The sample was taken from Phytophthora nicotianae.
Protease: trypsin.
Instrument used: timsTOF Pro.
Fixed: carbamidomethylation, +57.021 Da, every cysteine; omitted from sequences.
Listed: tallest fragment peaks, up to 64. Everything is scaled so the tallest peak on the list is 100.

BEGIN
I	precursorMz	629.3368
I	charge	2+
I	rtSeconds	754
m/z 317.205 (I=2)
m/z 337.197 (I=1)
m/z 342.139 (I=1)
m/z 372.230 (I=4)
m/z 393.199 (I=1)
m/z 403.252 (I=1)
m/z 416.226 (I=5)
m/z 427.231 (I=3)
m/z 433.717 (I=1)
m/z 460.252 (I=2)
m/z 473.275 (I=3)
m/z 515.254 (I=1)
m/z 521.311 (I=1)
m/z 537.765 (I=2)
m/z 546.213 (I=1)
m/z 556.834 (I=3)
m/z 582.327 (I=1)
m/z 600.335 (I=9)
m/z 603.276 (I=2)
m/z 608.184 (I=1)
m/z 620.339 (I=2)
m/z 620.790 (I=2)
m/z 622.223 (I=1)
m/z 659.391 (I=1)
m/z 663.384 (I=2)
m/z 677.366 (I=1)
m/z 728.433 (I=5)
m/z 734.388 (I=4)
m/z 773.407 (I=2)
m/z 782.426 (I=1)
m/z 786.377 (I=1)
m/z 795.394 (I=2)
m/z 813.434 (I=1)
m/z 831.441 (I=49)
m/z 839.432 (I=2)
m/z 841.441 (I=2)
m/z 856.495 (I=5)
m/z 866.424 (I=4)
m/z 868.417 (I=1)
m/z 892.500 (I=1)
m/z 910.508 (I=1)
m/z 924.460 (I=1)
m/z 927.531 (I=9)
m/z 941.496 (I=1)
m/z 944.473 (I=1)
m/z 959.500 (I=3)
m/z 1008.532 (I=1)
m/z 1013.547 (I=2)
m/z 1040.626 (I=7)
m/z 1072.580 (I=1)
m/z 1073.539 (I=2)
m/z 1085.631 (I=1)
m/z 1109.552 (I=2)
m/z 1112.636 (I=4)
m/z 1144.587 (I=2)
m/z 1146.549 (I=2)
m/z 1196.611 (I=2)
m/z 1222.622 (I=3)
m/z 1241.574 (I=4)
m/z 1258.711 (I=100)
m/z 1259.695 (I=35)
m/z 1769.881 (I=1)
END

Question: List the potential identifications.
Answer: LANQPGGFTPQK (confidence 0.99)

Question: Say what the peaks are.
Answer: y8 at 831.441, y8²⁺ at 416.226, y7 at 734.388, y3 at 372.230, b4 at 427.231, y9 at 959.500, y4 at 473.275, y10 at 1073.539, y5 at 620.339, y11 at 1144.587, b9-H2O at 868.417, y8-H2O at 813.434, y6 at 677.366, y9-H2O at 941.496
Apparently also in the isolation window: FALAQKPEQVK [z=2] - y5 at 600.335, b6 at 659.391, y6 at 728.433, y7 at 856.495, y8 at 927.531, b9 at 1013.547